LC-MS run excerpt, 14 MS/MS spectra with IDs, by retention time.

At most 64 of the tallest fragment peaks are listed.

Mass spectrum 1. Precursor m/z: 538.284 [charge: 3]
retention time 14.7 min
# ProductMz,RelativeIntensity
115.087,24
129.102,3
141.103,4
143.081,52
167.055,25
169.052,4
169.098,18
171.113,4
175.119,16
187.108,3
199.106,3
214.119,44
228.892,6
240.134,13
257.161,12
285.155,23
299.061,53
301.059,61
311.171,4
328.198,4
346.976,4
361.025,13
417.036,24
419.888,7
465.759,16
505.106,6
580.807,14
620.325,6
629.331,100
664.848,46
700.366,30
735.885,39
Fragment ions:
  629.331 y12(2+)
  143.081 b2
  664.848 y13(2+)
  214.119 b3
  735.885 y15(2+)
  700.366 y14(2+)
  115.087 a2
  285.155 b4
  169.098 int(AP)
  465.759 y9(2+)
  175.119 y1
  580.807 y11(2+)
  240.134 int(AAP)
  257.161 a4
  620.325 y12-18(2+)
  171.113 int(PT-28)
  311.171 int(AAAP)
  141.103 int(AP-28)
  199.106 int(PT)
Possible sequences:
#1 AAAAAPTEAGGTEAIRR | strong
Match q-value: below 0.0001
Residues the ladder does not order: T7-E8, A9-R16

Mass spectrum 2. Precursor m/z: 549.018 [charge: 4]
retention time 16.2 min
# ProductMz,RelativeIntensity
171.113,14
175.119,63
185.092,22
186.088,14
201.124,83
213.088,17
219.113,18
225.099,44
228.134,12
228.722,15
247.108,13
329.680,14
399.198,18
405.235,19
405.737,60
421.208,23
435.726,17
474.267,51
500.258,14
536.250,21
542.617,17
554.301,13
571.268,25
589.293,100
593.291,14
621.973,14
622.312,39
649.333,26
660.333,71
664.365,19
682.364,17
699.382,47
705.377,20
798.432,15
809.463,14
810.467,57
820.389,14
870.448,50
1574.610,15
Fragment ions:
  589.293 y5
  660.333 y6
  175.119 y1
  474.267 y4
  649.333 b6-18
  571.268 y10(2+)
  536.250 b5-18
  399.198 y7(2+)
  213.088 b2-18
  621.973 y16(3+)
Possible sequences:
#1 ETVSHLQKETENHADLADR | strong
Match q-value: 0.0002
Residues the ladder does not order: E1-V3, S4-E9, T10-N12, L16-D18

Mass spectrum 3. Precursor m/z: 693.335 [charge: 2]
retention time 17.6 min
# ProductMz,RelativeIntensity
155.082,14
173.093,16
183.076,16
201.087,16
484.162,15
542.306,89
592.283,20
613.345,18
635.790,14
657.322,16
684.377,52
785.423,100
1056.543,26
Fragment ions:
  785.423 y9
  542.306 y6
  684.377 y8
  1056.543 y12
  613.345 y7
  201.087 b2
  183.076 b2-18
  173.093 a2
  484.162 b5-18
  155.082 int(PG)
Possible sequences:
#1 EAEGDVTAAPGVGGR | strong
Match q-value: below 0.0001
Residues the ladder does not order: E1-A2, G4-V6, P10-R15

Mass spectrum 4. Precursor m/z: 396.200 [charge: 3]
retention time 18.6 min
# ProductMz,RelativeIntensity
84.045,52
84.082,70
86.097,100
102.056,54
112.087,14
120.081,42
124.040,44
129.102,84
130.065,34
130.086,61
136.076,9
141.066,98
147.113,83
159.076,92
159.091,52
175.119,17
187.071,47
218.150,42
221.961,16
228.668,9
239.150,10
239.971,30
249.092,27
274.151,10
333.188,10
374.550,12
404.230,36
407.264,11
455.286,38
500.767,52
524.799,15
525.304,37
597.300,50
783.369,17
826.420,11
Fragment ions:
  159.076 a2
  129.102 y1-18
  147.113 y1
  84.082 immonium K-17
  130.086 y1-17
  102.056 immonium E
  500.767 y8(2+)
  84.045 immonium E-18
  159.091 immonium W
  187.071 b2
  218.150 y2
  404.230 y3
  783.369 b7
  112.087 immonium R-17
Possible sequences:
#1 GEVREPDWAK | strong
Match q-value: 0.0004
Residues the ladder does not order: G1-E2, V3-D7

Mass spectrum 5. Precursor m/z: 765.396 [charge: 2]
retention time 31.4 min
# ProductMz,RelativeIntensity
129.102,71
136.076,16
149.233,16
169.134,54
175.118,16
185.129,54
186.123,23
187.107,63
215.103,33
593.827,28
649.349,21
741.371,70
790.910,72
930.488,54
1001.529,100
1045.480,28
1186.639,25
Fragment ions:
  1001.529 y9
  187.107 a2
  930.488 y8
  215.103 b2
  593.827 y11(2+)
  1186.639 y11
  186.123 int(GK)
  649.349 y12-18(2+)
  175.118 y1
Possible sequences:
#1 DVEGKADLVEEVAR | strong
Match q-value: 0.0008
Residues the ladder does not order: D1-V2, G4-K5, D7-A13

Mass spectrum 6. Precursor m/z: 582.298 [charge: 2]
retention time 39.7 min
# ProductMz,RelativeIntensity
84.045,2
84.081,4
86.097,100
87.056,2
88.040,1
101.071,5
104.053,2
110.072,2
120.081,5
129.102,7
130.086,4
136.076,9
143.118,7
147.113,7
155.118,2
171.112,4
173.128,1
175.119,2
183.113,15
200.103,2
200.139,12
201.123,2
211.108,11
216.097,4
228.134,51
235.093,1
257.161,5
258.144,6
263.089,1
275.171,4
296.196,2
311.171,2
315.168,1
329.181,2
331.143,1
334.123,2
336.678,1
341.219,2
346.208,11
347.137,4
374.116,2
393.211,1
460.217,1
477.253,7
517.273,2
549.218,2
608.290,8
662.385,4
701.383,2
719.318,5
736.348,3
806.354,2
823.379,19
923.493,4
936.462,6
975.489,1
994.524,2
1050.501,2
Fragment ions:
  86.097 immonium L/I
  228.134 b2
  823.379 y7
  183.113 int(LS-18)
  200.139 a2
  211.108 b2-17
  346.208 y3
  608.290 y5
  129.102 y1-18
  477.253 y4
  147.113 y1
  936.462 y8
  258.144 y2-17
  719.318 y6-17
  101.071 immonium Q
  257.161 y2-18
  216.097 int(SQ)
  275.171 y2
  84.081 immonium K-17
  347.137 int(SQM)
  130.086 y1-17
  736.348 y6
  84.045 immonium Q-17
  334.123 int(MMA)
  1050.501 y9
  341.219 b3
  329.181 y3-17
  806.354 y7-17
  87.056 immonium N
  201.123 int(LS)
  104.053 immonium M
  200.103 int(AQ)
  173.128 int(LS-28)
  331.143 int(MAQ)
  263.089 int(MM)
  460.217 y4-17
  315.168 int(NLS)
  235.093 int(MM-28)
Possible sequences:
#1 LNLSQMMAQK | very strong
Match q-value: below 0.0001
Residues the ladder does not order: none

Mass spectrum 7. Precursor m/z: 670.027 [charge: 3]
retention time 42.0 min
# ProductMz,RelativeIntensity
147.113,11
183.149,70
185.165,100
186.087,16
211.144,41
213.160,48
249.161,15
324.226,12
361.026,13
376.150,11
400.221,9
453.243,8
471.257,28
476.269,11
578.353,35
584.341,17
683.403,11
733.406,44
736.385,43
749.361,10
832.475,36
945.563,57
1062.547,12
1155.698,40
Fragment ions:
  185.165 a2
  213.160 b2
  736.385 y6
  584.341 b6
  147.113 y1
  683.403 b7
  376.150 int(VEM[+15.9949])
  476.269 y4
  400.221 int(GDKV)
Possible sequences:
#1 VLAGDKVLVEM[+15.9949]TPYDLTK | strong
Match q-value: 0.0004
Residues the ladder does not order: V1-L2, A3-K6, L8-T12, P13-Y14, D15-T17
Likely interfering peptide: GQPILVGTVSIEK, 2+, precursor 670.89. Ions: b2 186.087, y7 733.406, y8 832.475, y9 945.563, y11 1155.698

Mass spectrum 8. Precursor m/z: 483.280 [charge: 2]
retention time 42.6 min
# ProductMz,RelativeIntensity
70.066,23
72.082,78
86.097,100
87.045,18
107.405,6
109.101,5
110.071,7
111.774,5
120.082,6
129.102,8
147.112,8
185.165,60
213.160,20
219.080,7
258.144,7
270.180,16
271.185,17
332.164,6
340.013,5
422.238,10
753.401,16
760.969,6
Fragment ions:
  86.097 immonium L/I
  72.082 immonium V
  185.165 a2
  213.160 b2
  753.401 y6
  422.238 y3
  147.112 y1
  129.102 y1-18
  219.080 int(SM)
  258.144 y2-17
  120.082 immonium F
  332.164 int(LSM)
Possible sequences:
#1 VLSMIFQK | strong
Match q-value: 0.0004
Residues the ladder does not order: V1-L2, S3-I5, F6-Q7

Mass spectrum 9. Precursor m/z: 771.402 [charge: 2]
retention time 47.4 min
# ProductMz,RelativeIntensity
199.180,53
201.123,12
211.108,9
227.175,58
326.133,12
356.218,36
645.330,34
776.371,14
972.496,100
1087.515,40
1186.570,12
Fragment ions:
  972.496 y9
  227.175 b2
  199.180 a2
  1087.515 y10
  356.218 b3
  645.330 y6
  776.371 y7
Possible sequences:
#1 LLEVDPVMAAEQAR | strong
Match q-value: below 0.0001
Residues the ladder does not order: P6-V7, A9-R14

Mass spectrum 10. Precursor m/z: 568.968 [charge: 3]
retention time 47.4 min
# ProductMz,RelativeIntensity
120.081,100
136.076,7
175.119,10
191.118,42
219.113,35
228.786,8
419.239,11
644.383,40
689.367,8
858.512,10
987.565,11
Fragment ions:
  120.081 immonium F
  191.118 a2
  644.383 y5
  219.113 b2
  419.239 y3
  987.565 y8
  175.119 y1
  858.512 y7
Possible sequences:
#1 FAAQNWETLPKPFR | strong
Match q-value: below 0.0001
Residues the ladder does not order: F1-A2, A3-W6, T8-L9, P10-K11, P12-F13

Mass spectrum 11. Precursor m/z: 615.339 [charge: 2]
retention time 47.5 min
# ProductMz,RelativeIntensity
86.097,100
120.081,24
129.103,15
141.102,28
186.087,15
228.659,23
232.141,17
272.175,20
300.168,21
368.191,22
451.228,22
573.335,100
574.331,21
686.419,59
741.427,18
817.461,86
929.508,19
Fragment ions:
  86.097 immonium L/I
  573.335 y5
  817.461 y7
  686.419 y6
  186.087 b3
Possible sequences:
#1 GGANLMLPSLTR | strong
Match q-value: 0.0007
Residues the ladder does not order: G1-A3, N4-L5, P8-R12

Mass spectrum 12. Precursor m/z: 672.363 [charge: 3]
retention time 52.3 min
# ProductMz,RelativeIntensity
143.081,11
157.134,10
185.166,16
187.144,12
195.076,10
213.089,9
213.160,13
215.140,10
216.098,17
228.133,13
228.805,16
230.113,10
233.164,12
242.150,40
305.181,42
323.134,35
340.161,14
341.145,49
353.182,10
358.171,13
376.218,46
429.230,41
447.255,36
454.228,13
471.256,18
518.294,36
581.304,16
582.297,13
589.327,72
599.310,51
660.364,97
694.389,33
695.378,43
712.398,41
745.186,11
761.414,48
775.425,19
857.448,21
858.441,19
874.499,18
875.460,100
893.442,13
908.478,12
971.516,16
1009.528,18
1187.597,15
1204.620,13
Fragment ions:
  875.460 y10
  660.364 y8
  589.327 y7
  599.310 b5
  341.145 b3-17
  761.414 y9
  376.218 y4
  695.378 b6-17
  305.181 y3
  429.230 y10-18(2+)
  712.398 b6
  242.150 int(QL)
  447.255 y5
  518.294 y6
  694.389 b6-18
  857.448 y10-18
  858.441 y10-17
  1009.528 b9-18
  471.256 b4
  216.098 int(NT)
  581.304 b5-18
  971.516 y11-17
  185.166 int(IV-28)
  1187.597 y13-17
  340.161 b3-18
  1204.620 y13
  228.133 int(LN)
  358.171 b3
  213.160 int(IV)
  454.228 b4-17
  908.478 b8-18
  187.144 int(TL-28)
  143.081 int(AA)
  230.113 b2
  215.140 int(TL)
  213.089 b2-17
Possible sequences:
#1 QTQLQIVDTLNTAAAAAGTK | very strong
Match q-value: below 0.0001
Residues the ladder does not order: Q1-T2, D8-L10, G18-K20

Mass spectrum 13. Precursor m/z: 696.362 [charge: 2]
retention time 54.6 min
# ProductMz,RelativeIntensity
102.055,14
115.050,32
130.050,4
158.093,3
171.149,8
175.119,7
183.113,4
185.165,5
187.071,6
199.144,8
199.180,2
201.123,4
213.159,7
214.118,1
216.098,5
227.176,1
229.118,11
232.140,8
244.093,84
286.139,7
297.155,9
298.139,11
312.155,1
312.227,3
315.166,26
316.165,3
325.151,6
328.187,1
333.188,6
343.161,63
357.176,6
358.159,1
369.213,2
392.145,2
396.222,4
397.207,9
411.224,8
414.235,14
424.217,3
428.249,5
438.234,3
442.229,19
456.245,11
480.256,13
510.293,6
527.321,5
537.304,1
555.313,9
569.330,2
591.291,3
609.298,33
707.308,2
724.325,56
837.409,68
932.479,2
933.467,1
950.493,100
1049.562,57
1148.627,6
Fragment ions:
  950.493 y8
  244.093 b3
  837.409 y7
  343.161 b4
  1049.562 y9
  724.325 y6
  609.298 y5
  115.050 b2
  315.166 a4
  442.229 b5
  102.055 immonium E
  414.235 a5
  480.256 y4
  229.118 int(EV)
  555.313 b6
  199.144 int(VV)
  232.140 y2
  171.149 int(VV-28)
  286.139 int(GEV)
  213.159 int(VL)
  175.119 y1
  325.151 b4-18
  1148.627 y10
  333.188 y3
  187.071 int(GE)
  185.165 int(VL-28)
  527.321 a6
  216.098 a3
  201.123 int(EV-28)
  424.217 b5-18
  591.291 y5-18
  312.227 int(VVL)
  316.165 y3-17
  158.093 y1-17
  199.180 int(LI-28)
  932.479 y8-18
  392.145 int(DEF)
  227.176 int(LI)
  537.304 b6-18
  358.159 int(IDE)
  328.187 int(EVV)
  933.467 y8-17
Possible sequences:
#1 GGEVVLIDEFTGR | very strong
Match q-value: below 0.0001
Residues the ladder does not order: none

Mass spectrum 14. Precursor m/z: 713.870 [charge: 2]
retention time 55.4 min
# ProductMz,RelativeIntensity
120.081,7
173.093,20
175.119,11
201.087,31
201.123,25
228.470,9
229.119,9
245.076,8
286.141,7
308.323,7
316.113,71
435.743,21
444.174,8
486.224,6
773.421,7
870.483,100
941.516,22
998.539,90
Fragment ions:
  870.483 y7
  998.539 y9
  316.113 b3
  201.087 b2
  201.123 int(DI-28)
  941.516 y8
  435.743 y7(2+)
  173.093 a2
  175.119 y1
  229.119 int(DI)
  245.076 int(ED)
  773.421 y6
  286.141 int(DIG)
  486.224 b5
Possible sequences:
#1 AEDIGAPWLEAVR | very strong
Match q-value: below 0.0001
Residues the ladder does not order: A1-E2, W8-V12

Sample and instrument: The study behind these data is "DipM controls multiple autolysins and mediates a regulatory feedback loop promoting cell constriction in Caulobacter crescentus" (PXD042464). Material from Caulobacter vibrioides was analysed. Formaldehyde-crosslinked cells grown in M2G with xylose were lysed (French press, Triton X-100), anti-FLAG magnetic bead pull-down, on-bead trypsin digestion, C18 cleanup, LC-MS/MS on Q Exactive Plus. The sample: strain: NA1000 derivative; material: cells; extract: anti-FLAG co-immunoprecipitation after formaldehyde crosslinking. Proteolysis: trypsin. Setup: Q Exactive Plus, HCD.